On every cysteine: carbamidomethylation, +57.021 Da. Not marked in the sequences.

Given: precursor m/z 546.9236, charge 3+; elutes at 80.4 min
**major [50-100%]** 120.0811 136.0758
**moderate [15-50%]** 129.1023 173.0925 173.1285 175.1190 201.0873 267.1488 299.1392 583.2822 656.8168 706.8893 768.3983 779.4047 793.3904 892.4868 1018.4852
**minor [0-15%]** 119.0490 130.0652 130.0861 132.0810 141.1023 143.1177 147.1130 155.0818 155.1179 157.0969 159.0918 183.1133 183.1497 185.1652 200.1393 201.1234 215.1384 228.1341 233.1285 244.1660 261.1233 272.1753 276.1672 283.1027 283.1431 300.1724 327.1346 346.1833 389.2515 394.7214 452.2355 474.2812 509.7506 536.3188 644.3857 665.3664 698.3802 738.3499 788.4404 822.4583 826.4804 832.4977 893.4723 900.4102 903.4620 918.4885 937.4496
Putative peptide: YYFFDDGSGLKGNR (confidence 0.99)
Molecular formula: C75H103N19O23 | Mass error: +0.9 ppm | Matched intensity: 42% | Bonds covered: 10 of 13 | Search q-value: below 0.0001 | Source protein: Signal peptidase complex subunit 3 (NEMVEDRAFT_v1g94933, A7RVL8) | Observed mass: 1637.749 Da
Matched peaks: 136.08: imm Y | 120.08: imm F | 299.14: a2 | 656.82: y12++ | 583.28: y11++ | 175.12: y1 | 1018.49: y10 | 509.75: y10++ | 452.24: y9++ | 788.44: y8 | 327.13: b2 | 394.72: y8++ | 346.18: y3 | 903.46: y9 | 644.39: y6 | 474.28: y4 | 738.35: y13++

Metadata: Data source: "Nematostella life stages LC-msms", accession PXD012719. Sample species: Nematostella vectensis. Proteolysis was carried out with trypsin. Instrument: Q Exactive, HCD.